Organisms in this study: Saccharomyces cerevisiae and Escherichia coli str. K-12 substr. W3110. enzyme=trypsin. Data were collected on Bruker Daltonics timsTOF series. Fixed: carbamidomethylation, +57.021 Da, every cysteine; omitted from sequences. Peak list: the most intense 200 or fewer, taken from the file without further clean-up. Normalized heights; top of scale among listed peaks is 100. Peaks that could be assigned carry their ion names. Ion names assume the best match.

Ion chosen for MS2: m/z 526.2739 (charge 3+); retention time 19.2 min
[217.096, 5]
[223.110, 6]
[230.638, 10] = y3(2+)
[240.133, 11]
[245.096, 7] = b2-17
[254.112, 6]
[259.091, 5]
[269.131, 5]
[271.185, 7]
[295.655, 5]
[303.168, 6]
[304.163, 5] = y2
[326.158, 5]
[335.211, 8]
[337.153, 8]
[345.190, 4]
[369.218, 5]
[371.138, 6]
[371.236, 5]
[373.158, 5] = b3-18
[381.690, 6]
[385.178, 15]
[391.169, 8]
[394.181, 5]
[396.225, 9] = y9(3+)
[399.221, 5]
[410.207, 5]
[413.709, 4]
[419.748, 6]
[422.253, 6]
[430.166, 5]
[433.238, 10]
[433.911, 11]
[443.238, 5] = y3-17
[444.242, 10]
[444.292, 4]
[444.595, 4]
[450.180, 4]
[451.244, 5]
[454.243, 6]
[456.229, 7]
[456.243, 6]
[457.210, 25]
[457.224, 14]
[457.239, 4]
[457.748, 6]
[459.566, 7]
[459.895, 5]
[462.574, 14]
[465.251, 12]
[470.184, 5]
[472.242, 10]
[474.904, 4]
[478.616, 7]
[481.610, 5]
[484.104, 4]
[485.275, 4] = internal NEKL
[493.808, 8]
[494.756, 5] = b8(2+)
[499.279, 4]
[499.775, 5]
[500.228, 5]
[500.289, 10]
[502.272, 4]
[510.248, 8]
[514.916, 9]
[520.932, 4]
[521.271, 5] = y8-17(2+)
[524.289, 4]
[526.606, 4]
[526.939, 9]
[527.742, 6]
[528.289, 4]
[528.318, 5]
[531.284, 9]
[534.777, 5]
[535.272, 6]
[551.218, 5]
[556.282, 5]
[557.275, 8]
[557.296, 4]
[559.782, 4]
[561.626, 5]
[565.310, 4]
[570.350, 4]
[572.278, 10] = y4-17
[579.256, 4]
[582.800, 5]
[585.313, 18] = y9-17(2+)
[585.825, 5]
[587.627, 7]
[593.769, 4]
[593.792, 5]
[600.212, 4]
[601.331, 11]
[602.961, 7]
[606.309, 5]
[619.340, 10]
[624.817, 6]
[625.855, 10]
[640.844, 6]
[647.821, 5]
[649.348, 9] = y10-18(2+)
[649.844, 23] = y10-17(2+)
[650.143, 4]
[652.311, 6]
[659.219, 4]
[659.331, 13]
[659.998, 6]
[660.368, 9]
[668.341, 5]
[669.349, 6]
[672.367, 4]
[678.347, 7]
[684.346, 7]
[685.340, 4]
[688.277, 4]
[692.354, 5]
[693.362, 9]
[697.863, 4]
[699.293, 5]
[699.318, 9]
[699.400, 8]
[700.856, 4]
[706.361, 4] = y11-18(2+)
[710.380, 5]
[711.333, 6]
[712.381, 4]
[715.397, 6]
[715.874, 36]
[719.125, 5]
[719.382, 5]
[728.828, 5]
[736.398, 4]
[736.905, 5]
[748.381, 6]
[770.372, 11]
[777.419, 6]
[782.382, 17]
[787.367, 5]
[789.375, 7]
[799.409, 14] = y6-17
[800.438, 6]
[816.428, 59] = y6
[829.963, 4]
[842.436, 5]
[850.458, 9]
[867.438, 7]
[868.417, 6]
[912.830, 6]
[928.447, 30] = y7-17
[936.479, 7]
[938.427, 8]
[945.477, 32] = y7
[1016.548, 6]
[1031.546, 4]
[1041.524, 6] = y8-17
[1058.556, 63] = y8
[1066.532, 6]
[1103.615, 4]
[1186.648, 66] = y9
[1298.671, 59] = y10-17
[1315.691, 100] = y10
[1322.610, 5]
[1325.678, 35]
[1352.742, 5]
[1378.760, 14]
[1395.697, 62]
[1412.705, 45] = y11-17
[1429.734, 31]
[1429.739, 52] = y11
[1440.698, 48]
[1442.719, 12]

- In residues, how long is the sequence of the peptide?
  It contains 12 residues.

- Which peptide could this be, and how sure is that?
  FNEKLENIERER [0.99]